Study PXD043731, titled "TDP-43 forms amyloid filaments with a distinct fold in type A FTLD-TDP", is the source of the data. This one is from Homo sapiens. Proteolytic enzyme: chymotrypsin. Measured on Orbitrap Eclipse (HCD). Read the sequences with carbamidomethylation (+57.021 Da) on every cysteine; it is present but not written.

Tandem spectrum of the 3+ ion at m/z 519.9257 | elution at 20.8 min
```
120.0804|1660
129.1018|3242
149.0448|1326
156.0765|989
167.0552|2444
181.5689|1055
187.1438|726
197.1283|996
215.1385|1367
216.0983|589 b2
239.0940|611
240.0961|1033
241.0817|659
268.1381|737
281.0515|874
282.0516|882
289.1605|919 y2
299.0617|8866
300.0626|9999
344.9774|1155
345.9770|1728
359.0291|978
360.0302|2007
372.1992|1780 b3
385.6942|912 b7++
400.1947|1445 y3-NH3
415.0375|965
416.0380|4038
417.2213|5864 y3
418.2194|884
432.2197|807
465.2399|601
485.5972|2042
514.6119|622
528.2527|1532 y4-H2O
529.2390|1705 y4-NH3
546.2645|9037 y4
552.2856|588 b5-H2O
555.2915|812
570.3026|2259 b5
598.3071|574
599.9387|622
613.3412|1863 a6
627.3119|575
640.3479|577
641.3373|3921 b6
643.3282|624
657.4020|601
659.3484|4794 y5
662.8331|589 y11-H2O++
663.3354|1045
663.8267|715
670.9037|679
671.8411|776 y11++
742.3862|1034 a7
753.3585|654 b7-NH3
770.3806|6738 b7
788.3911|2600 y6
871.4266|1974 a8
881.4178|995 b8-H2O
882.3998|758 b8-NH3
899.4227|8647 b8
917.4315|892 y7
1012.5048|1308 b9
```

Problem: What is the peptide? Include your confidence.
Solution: {"SQRPTAEELEQRN": 0.99}

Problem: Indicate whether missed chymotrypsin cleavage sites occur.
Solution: The missed-cleavage count is 1, with no cut after L9.

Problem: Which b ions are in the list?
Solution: b2, b3, b5, b6, b7, b8 and b9.